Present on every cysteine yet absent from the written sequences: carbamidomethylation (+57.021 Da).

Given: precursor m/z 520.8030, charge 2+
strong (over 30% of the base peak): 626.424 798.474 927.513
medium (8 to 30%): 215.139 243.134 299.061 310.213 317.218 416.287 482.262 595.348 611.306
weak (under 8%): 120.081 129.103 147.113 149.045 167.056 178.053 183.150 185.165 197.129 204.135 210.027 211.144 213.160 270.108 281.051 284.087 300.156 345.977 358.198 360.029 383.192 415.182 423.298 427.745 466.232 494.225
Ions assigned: {"y1": 147.113, "y2": 204.135, "y3": 317.218, "y4": 416.287, "y6": 626.424, "y8": 798.474, "y9": 927.513, "b2": 243.134, "b3": 300.156, "b4": 415.182, "y1-H2O": 129.103, "b5-H2O": 494.225, "a2": 215.139, "PI-CO internal": 183.150, "IV-CO internal": 185.165, "PI internal": 211.144, "IV internal": 213.160, "GN[Deamidated]P internal": 270.108, "PIV internal": 310.213, "GN[Deamidated]PI internal": 383.192, "PIVL internal": 423.298}
ID: LEGN[Deamidated]PIVLGK (confidence 99%)
Modifications: deamidation on N4; Elemental formula: C47H81N11O15; Theoretical neutral mass: 1039.5914 Da; Mass error: +0.1 ppm; Taxon: Homo sapiens; Observed mass: 1039.591 Da; Order taken from the database: P5-I6

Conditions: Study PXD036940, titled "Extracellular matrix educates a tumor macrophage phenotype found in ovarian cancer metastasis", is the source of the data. The sample was prepared from Homo sapiens. Conditions of this sample: clinical group: ovarian cancer metastasis; extract: ECM enrichment, urea solubilization, trypsin digest. The proteins underwent trypsin digestion. Data were collected on Q Exactive.